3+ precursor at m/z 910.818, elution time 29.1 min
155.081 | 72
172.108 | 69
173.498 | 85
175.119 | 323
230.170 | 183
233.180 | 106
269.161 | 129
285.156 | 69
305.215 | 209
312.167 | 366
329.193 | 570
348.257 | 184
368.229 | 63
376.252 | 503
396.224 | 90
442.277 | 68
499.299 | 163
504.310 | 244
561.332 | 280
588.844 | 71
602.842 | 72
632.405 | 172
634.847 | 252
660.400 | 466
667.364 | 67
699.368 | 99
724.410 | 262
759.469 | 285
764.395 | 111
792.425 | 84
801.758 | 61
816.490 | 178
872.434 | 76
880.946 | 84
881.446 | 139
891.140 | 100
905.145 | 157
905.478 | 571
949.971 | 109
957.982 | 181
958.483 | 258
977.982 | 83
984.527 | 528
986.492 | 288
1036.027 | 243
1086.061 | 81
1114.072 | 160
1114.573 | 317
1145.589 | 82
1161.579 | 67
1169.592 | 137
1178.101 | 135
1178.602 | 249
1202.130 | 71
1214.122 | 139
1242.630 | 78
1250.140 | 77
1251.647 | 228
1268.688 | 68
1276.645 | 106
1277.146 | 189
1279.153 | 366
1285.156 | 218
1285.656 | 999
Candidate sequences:
1. [TMTpro]-AQGVVGPGPHEEQRPYPQGLPGR (prob. 99%)
Monoisotopic mass: 2729.4322 Da; Bonds covered: 16 of 22; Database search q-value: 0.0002; Protein: Protein bassoon (Bsn, O88778); Residues: 1950-1972; Observed mass: 2729.432 Da
Marked peaks:
| m/z | ion |
|---|---|
| 329.19 | y(3) |
| 984.53 | y(9) |
| 376.25 | b(1) |
| 660.40 | b(4) |
| 312.17 | y(3)-NH3 |
| 175.12 | y(1) |
| 1114.57 | y(21) 2+ iso1 |
| 986.49 | y(18) 2+ |
| 759.47 | b(5) |
| 561.33 | b(3) |
| 724.41 | y(7) |
| 958.48 | y(17) 2+ iso1 |
| 634.85 | y(11) 2+ |
| 1178.60 | y(22) 2+ iso1 |
| 504.31 | b(2) |
| 1036.03 | y(19) 2+ |
| 305.22 | tag ion |
| 348.26 | a(1) |
| 957.98 | y(17) 2+ |
| 816.49 | b(6) |
| 632.41 | a(4) |
| 499.30 | y(5) |
| 1114.07 | y(21) 2+ |
| 905.15 | parent-NH3 3+ |
| 881.45 | y(15) 2+ iso1 |
| 1169.59 | y(22)-NH3 2+ |
| 1178.10 | y(22) 2+ |
| 699.37 | y(12) 2+ |
| 396.22 | int. PQGL |
| 880.95 | y(15) 2+ |
| 977.98 | y(18)-NH3 2+ |
| 872.43 | y(15)-NH3 2+ |
| 155.08 | int. GP |
| 602.84 | b(10) 2+ |
| 285.16 | int. QGV |
| 442.28 | y(4) |
| 1268.69 | y(11) |
| 667.36 | b(11) 2+ |

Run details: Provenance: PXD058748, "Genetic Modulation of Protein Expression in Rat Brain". The material is from Rattus norvegicus. Digestion: trypsin. MS/MS on Orbitrap Fusion, fragmentation by HCD.